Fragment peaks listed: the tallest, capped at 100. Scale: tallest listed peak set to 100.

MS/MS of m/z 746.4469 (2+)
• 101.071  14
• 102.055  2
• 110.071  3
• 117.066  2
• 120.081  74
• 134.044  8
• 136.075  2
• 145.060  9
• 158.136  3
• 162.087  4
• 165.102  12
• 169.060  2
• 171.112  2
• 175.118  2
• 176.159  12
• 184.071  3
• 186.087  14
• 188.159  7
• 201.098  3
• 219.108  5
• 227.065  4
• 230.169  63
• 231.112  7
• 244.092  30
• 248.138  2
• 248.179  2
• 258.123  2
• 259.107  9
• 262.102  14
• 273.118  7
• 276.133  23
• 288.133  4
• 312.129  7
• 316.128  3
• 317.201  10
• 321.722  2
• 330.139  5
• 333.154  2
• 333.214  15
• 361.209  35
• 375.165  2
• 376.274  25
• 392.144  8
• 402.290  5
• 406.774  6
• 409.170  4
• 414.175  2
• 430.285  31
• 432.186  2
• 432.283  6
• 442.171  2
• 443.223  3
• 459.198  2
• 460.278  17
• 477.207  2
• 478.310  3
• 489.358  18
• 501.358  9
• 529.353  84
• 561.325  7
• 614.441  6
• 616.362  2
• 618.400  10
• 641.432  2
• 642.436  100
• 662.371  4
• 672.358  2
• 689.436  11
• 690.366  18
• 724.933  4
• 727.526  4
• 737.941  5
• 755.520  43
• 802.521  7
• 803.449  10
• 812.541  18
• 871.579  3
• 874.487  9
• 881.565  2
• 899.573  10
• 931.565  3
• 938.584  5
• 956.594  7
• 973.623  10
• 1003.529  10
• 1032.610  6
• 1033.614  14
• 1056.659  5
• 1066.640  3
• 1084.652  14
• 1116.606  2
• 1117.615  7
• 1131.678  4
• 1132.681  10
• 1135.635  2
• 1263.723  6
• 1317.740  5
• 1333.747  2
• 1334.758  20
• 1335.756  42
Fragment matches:
| m/z | ion |
|---|---|
| 376.274 | y1 +K[TMT6plex] |
| 489.358 | y2 +L |
| 618.400 | y3 +E |
| 689.436 | y4 +A |
| 802.521 | y5 +L |
| 931.565 | y6 +E |
| 1032.610 | y7 +T |
| 1131.678 | y8 +V |
| 361.209 | b1 +[TMT6plex]-M |
| 460.278 | b2 +V |
| 561.325 | b3 +T |
| 690.366 | b4 +E |
| 803.449 | b5 +L |
| 874.487 | b6 +A |
| 1003.529 | b7 +E |
| 1116.606 | b8 +L |
| 672.358 | b4-H2O |
| 333.214 | a1 |
| 432.283 | a2 |
| 662.371 | a4 |
| 102.055 | imm. E |
| 230.169 | tag ion |
Top hit: [TMT6plex]-MVTELAELK[TMT6plex] (secure)
PTMs: a TMT 6/10/11-plex tag on the N-terminus and a TMT 6/10/11-plex tag on K9 | Molecular formula: C61[13C]8H120N12[15N]2O19S | Calculated monoisotopic mass: 1490.8784 Da | Mass error: +0.6 ppm | Explained intensity: 25% | Bonds covered: 8 of 8 | Protein: Vinculin (NEMVEDRAFT_v1g245872, A7SKI3) | Species: Nematostella vectensis | Neutral mass: 1490.879 Da | Order taken from the database: none

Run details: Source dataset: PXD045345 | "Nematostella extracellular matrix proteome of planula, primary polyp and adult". Sample from Nematostella vectensis. Conditions of this sample: material: decellularized mesoglea (extracellular matrix). The protease used was trypsin. Acquisition instrument: Q Exactive.